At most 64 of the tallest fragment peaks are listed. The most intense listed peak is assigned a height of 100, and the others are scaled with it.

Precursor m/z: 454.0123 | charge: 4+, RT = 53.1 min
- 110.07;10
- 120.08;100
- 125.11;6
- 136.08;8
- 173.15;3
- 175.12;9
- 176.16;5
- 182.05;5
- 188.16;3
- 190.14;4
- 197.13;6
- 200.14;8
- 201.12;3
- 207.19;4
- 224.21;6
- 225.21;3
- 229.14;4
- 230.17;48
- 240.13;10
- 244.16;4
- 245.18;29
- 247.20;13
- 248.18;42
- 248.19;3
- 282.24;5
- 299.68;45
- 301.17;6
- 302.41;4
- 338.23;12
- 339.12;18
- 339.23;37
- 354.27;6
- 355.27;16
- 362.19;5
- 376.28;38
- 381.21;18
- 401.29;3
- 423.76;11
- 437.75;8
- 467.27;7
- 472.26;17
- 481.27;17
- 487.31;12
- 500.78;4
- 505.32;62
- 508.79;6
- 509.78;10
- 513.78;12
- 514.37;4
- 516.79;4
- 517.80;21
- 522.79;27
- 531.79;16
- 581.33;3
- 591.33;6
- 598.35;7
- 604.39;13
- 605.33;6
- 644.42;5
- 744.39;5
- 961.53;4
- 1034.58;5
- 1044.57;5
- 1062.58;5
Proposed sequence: [+229.1629]-RPDYISTFVEK[+229.1629] (almost certain)
Calculated monoisotopic mass: 1812.0187 Da
Mass error: +0.8 ppm
Matched intensity: 56%
Bonds covered: 8 of 10
Identified fragments: {"376.28": "y1 +K[+229.1629]", "505.32": "y2 +E", "604.39": "y3 +V", "598.35": "b3 +[+229.1629]-RPD", "299.68": "b3++", "381.21": "b4++ +Y", "437.75": "b5++ +I", "961.53": "b6 +S", "481.27": "b6++", "1062.58": "b7 +T", "531.79": "b7++", "605.33": "b8++ +F", "487.31": "y2-H2O", "244.16": "y2-H2O++", "581.33": "b3-NH3", "744.39": "b4-NH3", "472.26": "b6-H2O++", "1044.57": "b7-H2O", "522.79": "b7-H2O++", "1034.58": "a7", "201.12": "internal-IS", "120.08": "immonium F", "136.08": "immonium Y", "230.17": "whole tag"}

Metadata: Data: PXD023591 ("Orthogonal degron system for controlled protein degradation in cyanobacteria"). The biological source of the sample is Synechococcus elongatus PCC 7942 = FACHB-805. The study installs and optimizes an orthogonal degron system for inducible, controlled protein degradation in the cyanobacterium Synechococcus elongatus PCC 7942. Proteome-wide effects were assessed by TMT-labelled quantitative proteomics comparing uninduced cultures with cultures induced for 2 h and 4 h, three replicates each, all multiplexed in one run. Recorded for this sample: strain: PCC 7942; method: TMT labelling, nanoLC-MS/MS Q Exactive HF-X, HCD DDA; mixed conditions: uninduced, 2 h induced, 4 h induced degron system (3 replicates each). Protein digestion was performed with trypsin.